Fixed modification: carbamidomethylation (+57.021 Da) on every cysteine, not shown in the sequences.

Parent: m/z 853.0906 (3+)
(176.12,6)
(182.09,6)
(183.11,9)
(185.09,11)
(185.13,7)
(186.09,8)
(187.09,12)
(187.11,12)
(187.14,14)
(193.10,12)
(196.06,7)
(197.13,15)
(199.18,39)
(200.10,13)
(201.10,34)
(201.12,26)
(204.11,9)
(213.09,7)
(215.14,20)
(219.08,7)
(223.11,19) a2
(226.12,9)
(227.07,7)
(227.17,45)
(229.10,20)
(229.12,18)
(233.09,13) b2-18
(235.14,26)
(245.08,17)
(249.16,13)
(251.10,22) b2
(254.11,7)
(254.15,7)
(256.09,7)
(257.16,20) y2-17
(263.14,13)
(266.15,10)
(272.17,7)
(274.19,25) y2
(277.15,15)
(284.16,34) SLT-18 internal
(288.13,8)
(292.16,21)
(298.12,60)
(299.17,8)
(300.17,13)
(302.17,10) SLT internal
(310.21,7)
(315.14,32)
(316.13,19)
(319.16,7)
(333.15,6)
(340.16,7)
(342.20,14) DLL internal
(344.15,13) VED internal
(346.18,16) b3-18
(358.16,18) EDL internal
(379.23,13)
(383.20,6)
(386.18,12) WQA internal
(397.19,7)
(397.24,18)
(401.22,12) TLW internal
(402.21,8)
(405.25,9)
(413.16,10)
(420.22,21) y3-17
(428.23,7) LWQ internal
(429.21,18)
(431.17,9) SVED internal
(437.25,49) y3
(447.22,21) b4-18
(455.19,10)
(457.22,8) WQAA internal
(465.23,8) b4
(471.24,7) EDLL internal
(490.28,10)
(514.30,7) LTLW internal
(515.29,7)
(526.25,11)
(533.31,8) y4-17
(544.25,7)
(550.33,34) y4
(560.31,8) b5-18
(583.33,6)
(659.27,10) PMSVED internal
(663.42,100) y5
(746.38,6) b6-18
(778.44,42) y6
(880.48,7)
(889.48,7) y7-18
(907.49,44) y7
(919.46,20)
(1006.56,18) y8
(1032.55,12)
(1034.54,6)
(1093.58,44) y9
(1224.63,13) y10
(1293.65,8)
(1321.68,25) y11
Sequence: YSLTLWQAASDPMSVEDLLYVR - very strong, 99%
Calculated mass: 2556.2570 Da
Intensity explained: 45%
Bond coverage: 12 of 21
Protein: Protein FAM151A (FAM151A, Q8WW52)
Residues: 268-289
Species: Homo sapiens
Measured neutral mass: 2556.250 Da
Stretches of unproven order: Y1-S2, L3-T4, L5-D11, V21-R22

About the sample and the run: The sample derives from Homo sapiens. The sample: material: urinary exosomes. The proteins were cleaved with trypsin. Method used for fragmentation: HCD.